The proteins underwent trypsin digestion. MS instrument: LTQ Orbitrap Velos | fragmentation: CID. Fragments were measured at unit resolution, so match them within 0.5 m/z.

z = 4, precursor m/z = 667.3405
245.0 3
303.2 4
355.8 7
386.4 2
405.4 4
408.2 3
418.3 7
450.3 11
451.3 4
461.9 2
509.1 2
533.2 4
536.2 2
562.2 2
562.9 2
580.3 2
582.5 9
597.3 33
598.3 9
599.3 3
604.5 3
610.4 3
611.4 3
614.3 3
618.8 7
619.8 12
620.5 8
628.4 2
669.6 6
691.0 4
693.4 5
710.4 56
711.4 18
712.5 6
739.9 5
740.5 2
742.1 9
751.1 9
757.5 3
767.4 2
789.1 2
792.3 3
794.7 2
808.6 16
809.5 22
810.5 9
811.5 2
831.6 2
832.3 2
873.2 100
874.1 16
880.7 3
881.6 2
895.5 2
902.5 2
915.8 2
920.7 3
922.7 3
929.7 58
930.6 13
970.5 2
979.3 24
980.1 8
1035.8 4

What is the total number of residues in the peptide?
Residue count: 19.

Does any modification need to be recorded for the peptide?
Yes, it is modified: an iTRAQ 8-plex tag on the N-terminus, oxidation on M16 and oxidation on M17.

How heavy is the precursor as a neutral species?
Mass (neutral) 2665.333 Da, computed as (m/z − 1.00728) × 4.

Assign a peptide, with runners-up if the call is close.
[iTRAQ8plex]-IPIHNEDITYDELVLM[Oxidation]M[Oxidation]QR
Certainty: 99%

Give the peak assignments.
{"303.2": "y2", "418.3": "b1", "450.3": "y3", "451.3": "y3 isotope", "580.3": "y4-NH3", "597.3": "y4", "598.3": "y4 isotope", "628.4": "b3", "669.6": "b9^2+", "693.4": "y5-NH3", "710.4": "y5", "711.4": "y5 isotope", "742.1": "b10-H2O^2+", "751.1": "b10^2+", "808.6": "b11^2+", "809.5": "y6", "810.5": "y6 isotope", "873.2": "b12^2+", "929.7": "b13^2+", "979.3": "b14^2+", "1035.8": "b15^2+"}

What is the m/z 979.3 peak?
The peak at m/z 979.3 belongs to b14^2+, i.e. the first 14 residues (IPIHNEDITYDELV), charge 2+.

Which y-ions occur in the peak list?
y2, y3, y4, y5 and y6.

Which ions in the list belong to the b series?
b1, b3, b9, b10, b11, b12, b13, b14 and b15.